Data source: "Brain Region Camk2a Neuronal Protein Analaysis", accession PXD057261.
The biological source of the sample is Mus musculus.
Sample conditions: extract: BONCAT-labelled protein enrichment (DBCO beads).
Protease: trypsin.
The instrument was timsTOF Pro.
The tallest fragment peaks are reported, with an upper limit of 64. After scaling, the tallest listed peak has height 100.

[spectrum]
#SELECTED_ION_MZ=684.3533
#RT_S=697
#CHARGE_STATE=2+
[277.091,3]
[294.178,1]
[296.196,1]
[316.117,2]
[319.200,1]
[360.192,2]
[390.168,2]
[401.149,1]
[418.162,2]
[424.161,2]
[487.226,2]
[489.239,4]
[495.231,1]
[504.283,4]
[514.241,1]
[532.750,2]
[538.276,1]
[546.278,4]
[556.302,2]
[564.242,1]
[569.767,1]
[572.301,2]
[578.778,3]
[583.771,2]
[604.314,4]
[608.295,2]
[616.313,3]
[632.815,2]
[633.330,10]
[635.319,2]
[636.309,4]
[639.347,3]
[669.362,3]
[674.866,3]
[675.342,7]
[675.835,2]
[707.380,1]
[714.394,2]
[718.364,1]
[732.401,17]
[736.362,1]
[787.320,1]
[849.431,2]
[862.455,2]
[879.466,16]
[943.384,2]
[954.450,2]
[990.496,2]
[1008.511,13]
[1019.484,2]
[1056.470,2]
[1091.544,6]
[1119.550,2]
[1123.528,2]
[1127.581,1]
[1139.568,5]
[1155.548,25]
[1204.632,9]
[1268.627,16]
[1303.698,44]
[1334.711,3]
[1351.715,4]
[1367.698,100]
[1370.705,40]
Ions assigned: 296.196: b3-CH4SO, 360.192: b3, 390.168: LM[Oxidation]E internal, 487.226: ENSR internal, 489.239: b4, 504.283: y4, 569.767: y9-NH3(2+), 616.313: y5-NH3, 633.330: y5, 636.309: b5, 675.342: precursor-H2O(2+), 675.835: precursor-NH3(2+), 714.394: y6-H2O, 732.401: y6, 862.455: y7-NH3, 879.466: y7, 990.496: y8-H2O, 1008.511: y8, 1091.544: y9-CH4SO, 1155.548: y9, 1204.632: y10-CH4SO, 1268.627: y10, 1367.698: precursor
Sequence: VLM[Oxidation]EFVENSRK
Confidence: 99%
Mods: oxidation on M3
Chemical formula: C59H98N16O19S
Mass error: +0.4 ppm
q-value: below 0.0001
Protein match: Choline transporter-like protein 1 (Slc44a1, Q6X893)
Position in protein: 620-630
Species: Mus musculus
Precursor neutral mass: 1366.692 Da